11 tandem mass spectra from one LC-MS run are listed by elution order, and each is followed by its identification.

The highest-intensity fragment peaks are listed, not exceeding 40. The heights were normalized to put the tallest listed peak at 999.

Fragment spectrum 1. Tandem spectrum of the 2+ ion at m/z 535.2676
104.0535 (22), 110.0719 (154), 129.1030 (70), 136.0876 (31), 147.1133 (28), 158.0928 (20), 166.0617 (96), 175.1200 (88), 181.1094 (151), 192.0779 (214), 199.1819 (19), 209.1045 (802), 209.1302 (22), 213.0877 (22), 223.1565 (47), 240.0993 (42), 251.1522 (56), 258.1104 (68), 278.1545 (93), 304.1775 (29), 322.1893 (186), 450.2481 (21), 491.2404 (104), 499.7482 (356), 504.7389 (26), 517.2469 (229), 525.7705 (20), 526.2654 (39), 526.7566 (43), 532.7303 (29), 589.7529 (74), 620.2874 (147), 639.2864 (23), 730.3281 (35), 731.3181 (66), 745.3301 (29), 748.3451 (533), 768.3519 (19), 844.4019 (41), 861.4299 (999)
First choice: AHLQENMAR, 99%
Elemental formula: C43H72N16O14S | Theoretical neutral mass: 1068.5135 Da | Precursor neutral mass: 1068.521 Da | Order not shown by the fragments: N6-A8
Fragment annotation:
104.0535 → immonium M
110.0719 → immonium H
158.0928 → y1-NH3
175.1200 → y1
181.1094 → a2
209.1045 → b2
223.1565 → internal-HL-CO
240.0993 → internal-QE-H2O
251.1522 → internal-HL
258.1104 → internal-QE
304.1775 → b3-H2O
322.1893 → b3
450.2481 → b4
491.2404 → y4
499.7482 → y8++
526.2654 → prec-H2O++
526.7566 → prec-NH3++
620.2874 → y5
730.3281 → y6-H2O
731.3181 → y6-NH3
748.3451 → y6
844.4019 → y7-NH3
861.4299 → y7

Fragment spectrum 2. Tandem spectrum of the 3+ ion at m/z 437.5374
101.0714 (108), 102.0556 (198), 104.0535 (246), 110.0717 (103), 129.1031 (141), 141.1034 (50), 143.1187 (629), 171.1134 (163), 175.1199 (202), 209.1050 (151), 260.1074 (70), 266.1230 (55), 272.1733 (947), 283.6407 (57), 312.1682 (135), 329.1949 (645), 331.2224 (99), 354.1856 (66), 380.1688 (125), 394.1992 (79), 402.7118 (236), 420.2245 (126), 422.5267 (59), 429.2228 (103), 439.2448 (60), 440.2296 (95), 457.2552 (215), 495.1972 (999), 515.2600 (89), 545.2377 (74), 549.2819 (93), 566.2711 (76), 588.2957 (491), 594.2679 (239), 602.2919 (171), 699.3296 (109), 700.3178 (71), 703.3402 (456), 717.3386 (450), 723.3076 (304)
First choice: HAGNDVEMQPGR, 99%
Elemental formula: C52H83N19O19S | Theoretical neutral mass: 1309.5833 Da | Precursor neutral mass: 1309.590 Da | Order not shown by the fragments: H1-A2, P10-G11
Fragment annotation:
101.0714 → immonium Q
102.0556 → immonium E
104.0535 → immonium M
110.0717 → immonium H
175.1199 → y1
209.1050 → b2
260.1074 → internal-MQ
266.1230 → b3
312.1682 → y3-NH3
329.1949 → y3
380.1688 → b4
439.2448 → y4-H2O
440.2296 → y4-NH3
457.2552 → y4
495.1972 → b5
566.2711 → a6
588.2957 → y5
594.2679 → b6
699.3296 → y6-H2O
700.3178 → y6-NH3
717.3386 → y6
723.3076 → b7

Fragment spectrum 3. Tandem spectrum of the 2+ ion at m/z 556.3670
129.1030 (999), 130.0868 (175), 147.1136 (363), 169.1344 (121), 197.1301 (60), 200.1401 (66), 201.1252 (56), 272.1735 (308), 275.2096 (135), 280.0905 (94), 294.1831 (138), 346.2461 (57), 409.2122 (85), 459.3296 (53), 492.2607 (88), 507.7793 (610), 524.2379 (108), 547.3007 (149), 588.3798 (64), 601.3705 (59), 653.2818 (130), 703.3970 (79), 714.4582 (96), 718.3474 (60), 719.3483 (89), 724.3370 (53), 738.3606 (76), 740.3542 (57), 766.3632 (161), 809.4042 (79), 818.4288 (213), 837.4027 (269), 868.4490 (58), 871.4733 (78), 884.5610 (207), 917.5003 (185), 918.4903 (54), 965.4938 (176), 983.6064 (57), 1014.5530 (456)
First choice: KVGIIGVAQVK, 90%
Elemental formula: C51H94N14O13 | Theoretical neutral mass: 1110.7125 Da | Precursor neutral mass: 1110.719 Da | Order not shown by the fragments: K1-V2, G3-I4, G6-V10
Fragment annotation:
129.1030 → y1-H2O
130.0868 → y1-NH3
147.1136 → y1
601.3705 → y6
714.4582 → y7
884.5610 → y9

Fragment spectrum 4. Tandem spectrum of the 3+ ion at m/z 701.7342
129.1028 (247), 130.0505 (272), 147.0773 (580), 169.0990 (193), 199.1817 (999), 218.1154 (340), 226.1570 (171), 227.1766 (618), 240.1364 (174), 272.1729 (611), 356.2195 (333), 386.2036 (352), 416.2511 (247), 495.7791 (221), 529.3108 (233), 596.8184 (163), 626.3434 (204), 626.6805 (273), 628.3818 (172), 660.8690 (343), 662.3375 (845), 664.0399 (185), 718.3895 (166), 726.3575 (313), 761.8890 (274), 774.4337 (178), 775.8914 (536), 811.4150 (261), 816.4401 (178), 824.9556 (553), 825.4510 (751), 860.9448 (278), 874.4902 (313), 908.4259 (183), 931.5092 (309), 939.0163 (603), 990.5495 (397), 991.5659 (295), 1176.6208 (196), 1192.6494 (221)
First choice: LLEVTNIKAMPQHVKEPR, 99%
Elemental formula: C93H159N27O26S | Theoretical neutral mass: 2102.1670 Da | Precursor neutral mass: 2102.181 Da | Order not shown by the fragments: N6-I7, A9-M10, P11-H13, K15-E16, P17-R18
Fragment annotation:
199.1817 → a2
227.1766 → b2
272.1729 → y2
356.2195 → b3
495.7791 → y8++
529.3108 → y4
596.8184 → y10++
626.3434 → y16+++
626.6805 → y16+++ 13C
628.3818 → y5
660.8690 → y11++
664.0399 → y17+++
774.4337 → y13++
816.4401 → y14-NH3++
824.9556 → y14++
825.4510 → y14++ 13C
874.4902 → y15++
939.0163 → y16++
990.5495 → y8

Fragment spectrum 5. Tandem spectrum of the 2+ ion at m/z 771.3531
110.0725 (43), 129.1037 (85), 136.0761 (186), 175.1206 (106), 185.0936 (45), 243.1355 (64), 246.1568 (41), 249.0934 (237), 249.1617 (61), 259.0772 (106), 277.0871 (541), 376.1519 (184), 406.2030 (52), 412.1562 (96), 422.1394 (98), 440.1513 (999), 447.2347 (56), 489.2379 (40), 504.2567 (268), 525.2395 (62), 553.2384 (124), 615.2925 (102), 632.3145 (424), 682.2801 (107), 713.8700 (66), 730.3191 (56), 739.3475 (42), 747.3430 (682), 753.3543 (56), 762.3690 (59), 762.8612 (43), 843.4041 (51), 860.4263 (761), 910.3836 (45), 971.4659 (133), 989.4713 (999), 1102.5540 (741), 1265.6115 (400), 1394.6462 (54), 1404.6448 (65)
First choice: M(ox)EYLELDQGSNAR, 99%
Elemental formula: C63H100N18O25S | Theoretical neutral mass: 1540.6828 Da | Precursor neutral mass: 1540.692 Da | Order not shown by the fragments: M1-E2, S10-N11
Fragment annotation:
136.0761 → immonium Y
175.1206 → y1
243.1355 → internal-LE
246.1568 → y2
249.0934 → a2
259.0772 → b2-H2O
277.0871 → b2
376.1519 → b3-CH4SO
406.2030 → internal-EYL
412.1562 → a3
422.1394 → b3-H2O
440.1513 → b3
447.2347 → y4
489.2379 → b4-CH4SO
504.2567 → y5
525.2395 → a4
553.2384 → b4
615.2925 → y6-NH3
632.3145 → y6
682.2801 → b5
730.3191 → y7-NH3
747.3430 → y7
843.4041 → y8-NH3
860.4263 → y8
910.3836 → b7
971.4659 → y9-H2O
989.4713 → y9
1102.5540 → y10
1265.6115 → y11

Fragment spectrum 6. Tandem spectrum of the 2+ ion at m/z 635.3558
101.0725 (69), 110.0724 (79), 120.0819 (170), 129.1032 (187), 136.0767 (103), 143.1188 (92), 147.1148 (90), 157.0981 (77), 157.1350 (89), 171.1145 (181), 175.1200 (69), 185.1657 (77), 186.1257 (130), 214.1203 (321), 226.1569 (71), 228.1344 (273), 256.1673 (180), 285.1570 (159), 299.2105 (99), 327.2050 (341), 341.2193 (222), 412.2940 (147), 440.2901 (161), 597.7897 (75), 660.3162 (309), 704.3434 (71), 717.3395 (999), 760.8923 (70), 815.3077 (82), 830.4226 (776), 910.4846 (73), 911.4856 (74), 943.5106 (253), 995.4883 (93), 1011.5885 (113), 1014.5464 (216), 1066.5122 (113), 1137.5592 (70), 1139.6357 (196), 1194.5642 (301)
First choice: VGVAIIGPAGEMR, 99%
Elemental formula: C55H96N16O16S | Theoretical neutral mass: 1268.6911 Da | Precursor neutral mass: 1268.697 Da | Order not shown by the fragments: V1-G2, P8-M12
Fragment annotation:
129.1032 → a2
143.1188 → internal-VA-CO
157.0981 → b2
171.1145 → internal-VA
175.1200 → y1
228.1344 → internal-GVA
256.1673 → b3
299.2105 → a4
327.2050 → b4
341.2193 → internal-GVAI
412.2940 → a5
440.2901 → b5
660.3162 → y6
717.3395 → y7
830.4226 → y8
943.5106 → y9
1014.5464 → y10

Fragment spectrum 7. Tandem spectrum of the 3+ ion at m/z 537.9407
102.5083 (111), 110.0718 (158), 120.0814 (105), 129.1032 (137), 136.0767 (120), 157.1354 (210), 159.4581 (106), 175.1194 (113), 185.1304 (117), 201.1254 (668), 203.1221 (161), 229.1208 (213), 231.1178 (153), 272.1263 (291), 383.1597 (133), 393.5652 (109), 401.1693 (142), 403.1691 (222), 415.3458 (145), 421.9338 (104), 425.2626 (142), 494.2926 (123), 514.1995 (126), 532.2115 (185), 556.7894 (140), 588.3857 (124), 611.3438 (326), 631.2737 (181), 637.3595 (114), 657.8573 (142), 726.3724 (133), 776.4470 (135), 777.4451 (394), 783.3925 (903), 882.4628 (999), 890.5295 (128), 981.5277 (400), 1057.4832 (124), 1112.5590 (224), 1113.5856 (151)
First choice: VEGDVMVVGDWHIR, 99%
Elemental formula: C71H110N20O21S | Theoretical neutral mass: 1610.7875 Da | Precursor neutral mass: 1610.800 Da | Order not shown by the fragments: V1-E2, G3-D4, H12-I13
Fragment annotation:
110.0718 → immonium H
175.1194 → y1
201.1254 → a2
203.1221 → internal-VM-CO
229.1208 → b2
231.1178 → internal-VM
272.1263 → internal-GDV
383.1597 → b4-H2O
401.1693 → b4
403.1691 → internal-GDVM
425.2626 → y3
556.7894 → y9++
611.3438 → y4
631.2737 → b6
726.3724 → y5
783.3925 → y6
882.4628 → y7
981.5277 → y8
1112.5590 → y9

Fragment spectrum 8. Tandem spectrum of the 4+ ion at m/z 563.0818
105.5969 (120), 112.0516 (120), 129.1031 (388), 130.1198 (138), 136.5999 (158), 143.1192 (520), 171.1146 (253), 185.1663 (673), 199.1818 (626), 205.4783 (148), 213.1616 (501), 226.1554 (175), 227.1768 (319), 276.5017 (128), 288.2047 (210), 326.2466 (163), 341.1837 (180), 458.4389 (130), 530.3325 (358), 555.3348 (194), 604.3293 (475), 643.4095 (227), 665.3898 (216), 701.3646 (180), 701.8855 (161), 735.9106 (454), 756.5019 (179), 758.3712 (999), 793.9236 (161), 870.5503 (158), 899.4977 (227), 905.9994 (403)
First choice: VLLLPKDPMDEKNILLEIR, 99%
Elemental formula: C102H177N25O29S | Theoretical neutral mass: 2248.2865 Da | Precursor neutral mass: 2248.298 Da | Order not shown by the fragments: V1-L2, P5-D7, P8-K12, L16-E17, I18-R19
Fragment annotation:
185.1663 → a2
199.1818 → internal-LL-CO
213.1616 → b2
226.1554 → internal-PK
227.1768 → internal-LL
288.2047 → y2
326.2466 → b3
341.1837 → internal-PKD
530.3325 → y4
555.3348 → y9-H2O++
604.3293 → y15+++
643.4095 → y5
735.9106 → y12++
756.5019 → y6
870.5503 → y7
905.9994 → y15++

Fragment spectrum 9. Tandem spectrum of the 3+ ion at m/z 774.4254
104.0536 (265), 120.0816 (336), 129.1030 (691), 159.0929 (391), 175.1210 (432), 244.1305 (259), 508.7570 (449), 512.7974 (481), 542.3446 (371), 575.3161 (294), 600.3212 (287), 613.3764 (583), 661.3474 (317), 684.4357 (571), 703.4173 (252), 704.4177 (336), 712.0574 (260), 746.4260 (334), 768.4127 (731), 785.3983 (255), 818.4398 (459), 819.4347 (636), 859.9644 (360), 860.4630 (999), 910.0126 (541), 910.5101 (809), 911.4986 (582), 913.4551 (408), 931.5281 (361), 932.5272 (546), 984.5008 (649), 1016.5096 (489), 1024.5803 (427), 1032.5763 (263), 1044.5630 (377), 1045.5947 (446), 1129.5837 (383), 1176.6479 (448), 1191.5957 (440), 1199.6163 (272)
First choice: ELRGVVEQLVTLAQTDSVHAR, 90%
Elemental formula: C99H169N31O33 | Theoretical neutral mass: 2320.2499 Da | Precursor neutral mass: 2320.254 Da | Order not shown by the fragments: E1-Q8, V10-L12, T15-A20
Fragment annotation:
175.1210 → y1
512.7974 → b9++
785.3983 → y7
911.4986 → b8
913.4551 → y8
984.5008 → y9
1024.5803 → b9
Looks chimeric with: WADKVGGDISIMLLDKASLER/3 at m/z 773.08, with y5 575.3161, b5 600.3212, y6 703.4173, y7 818.4398, y8 931.5281

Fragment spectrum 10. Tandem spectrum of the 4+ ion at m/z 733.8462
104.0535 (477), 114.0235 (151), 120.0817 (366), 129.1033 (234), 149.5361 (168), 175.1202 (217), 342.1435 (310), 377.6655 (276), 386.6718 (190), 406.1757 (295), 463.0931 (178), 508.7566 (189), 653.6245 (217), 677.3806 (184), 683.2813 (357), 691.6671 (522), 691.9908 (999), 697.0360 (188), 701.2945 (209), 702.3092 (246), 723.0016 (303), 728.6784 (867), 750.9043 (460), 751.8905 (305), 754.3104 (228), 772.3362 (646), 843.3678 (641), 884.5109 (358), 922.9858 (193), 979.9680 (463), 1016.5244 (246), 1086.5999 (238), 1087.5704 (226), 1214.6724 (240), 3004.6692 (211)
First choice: HEEGFTAAMDDDLNTAQAMGHVFGLVR, 90%
Elemental formula: C125H190N36O42S2 | Theoretical neutral mass: 2931.3280 Da | Precursor neutral mass: 2931.356 Da | Order not shown by the fragments: H1-T6, D10-L13, N14-A16, A18-M19, G20-V26
Fragment annotation:
104.0535 → immonium M
120.0817 → immonium F
175.1202 → y1
342.1435 → b6-H2O++
377.6655 → b7-H2O++
386.6718 → b7++
683.2813 → b6-H2O
701.2945 → b6
750.9043 → y14++
754.3104 → b7-H2O
772.3362 → b7
843.3678 → b8
884.5109 → y8
979.9680 → y18++
1086.5999 → y10
1214.6724 → y11

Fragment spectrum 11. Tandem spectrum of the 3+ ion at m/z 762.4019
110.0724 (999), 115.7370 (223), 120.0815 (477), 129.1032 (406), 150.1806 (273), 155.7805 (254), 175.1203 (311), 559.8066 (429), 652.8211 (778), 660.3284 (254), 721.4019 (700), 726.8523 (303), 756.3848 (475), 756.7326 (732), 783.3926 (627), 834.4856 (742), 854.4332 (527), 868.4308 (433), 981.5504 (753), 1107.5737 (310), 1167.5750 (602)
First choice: ERPEDIGALADHFLFQLSAR, 90%
Elemental formula: C102H157N29O31 | Theoretical neutral mass: 2284.1600 Da | Precursor neutral mass: 2284.184 Da | Order not shown by the fragments: E1-A8, L9-D11, F15-A19
Fragment annotation:
110.0724 → immonium H
120.0815 → immonium F
175.1203 → y1
559.8066 → y9++
652.8211 → b12++
721.4019 → y6
756.3848 → prec-H2O+++
756.7326 → prec-NH3+++
834.4856 → y7
868.4308 → b8
981.5504 → y8
1167.5750 → b11

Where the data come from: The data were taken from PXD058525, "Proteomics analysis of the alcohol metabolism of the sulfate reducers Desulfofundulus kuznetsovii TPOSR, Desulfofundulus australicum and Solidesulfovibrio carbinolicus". Experimental condition: material: cells; genotype: wild type; treatment: electron donor: ethanol; dose: 20 mM; medium: sulfate basal medium with cobalt and vitamin B12; time: mid-exponential phase. Proteins were digested with trypsin. Mass spectrometer: Orbitrap Exploris 480. Fragmentation method: HCD.